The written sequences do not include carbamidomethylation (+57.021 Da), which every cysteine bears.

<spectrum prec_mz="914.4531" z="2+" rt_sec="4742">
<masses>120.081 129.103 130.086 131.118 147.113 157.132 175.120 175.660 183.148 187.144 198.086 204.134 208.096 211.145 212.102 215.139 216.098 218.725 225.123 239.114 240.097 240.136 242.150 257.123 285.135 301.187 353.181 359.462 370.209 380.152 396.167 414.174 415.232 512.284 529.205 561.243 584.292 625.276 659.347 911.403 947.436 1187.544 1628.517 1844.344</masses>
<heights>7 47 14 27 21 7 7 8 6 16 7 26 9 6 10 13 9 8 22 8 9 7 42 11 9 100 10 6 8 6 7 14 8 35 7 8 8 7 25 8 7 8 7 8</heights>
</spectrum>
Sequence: LQQSALDFHEFPNPGK (0.99)
Monoisotopic mass: 1826.8951 Da
Precursor error: -1.9 ppm
Intensity explained: 71%
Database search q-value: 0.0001
Protein: NADP-dependent malic enzyme (maeB, B4EY66)
Taxon: Proteus mirabilis
Neutral mass: 1826.892 Da
Residues the ladder does not order: L1-Q2, S4-L6, D7-E10
Fragment annotation: 147.113 [y1], 204.134 [y2], 301.187 [y3], 415.232 [y4], 512.284 [y5], 659.347 [y6], 1187.544 [y10], 242.150 [b2], 370.209 [b3], 129.103 [y1-H2O], 130.086 [y1-NH3], 225.123 [b2-NH3], 353.181 [b3-NH3], 198.086 [int. QS-H2O], 212.102 [int. PN], 216.098 [int. QS], 257.123 [int. QQ], 285.135 [int. FH], 396.167 [int. FHE-H2O], 414.174 [int. FHE], 529.205 [int. DFHE], 561.243 [int. FHEF], 120.081 [immonium F]

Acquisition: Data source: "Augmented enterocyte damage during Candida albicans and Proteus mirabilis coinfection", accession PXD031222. Species in the dataset: Candida albicans and Proteus mirabilis HI4320. Conditions of this sample: strain: HI4320; medium: KBM cell culture medium; treatment: none (unconditioned medium); time: 5 h. Enzyme: trypsin. The instrument was Q Exactive HF.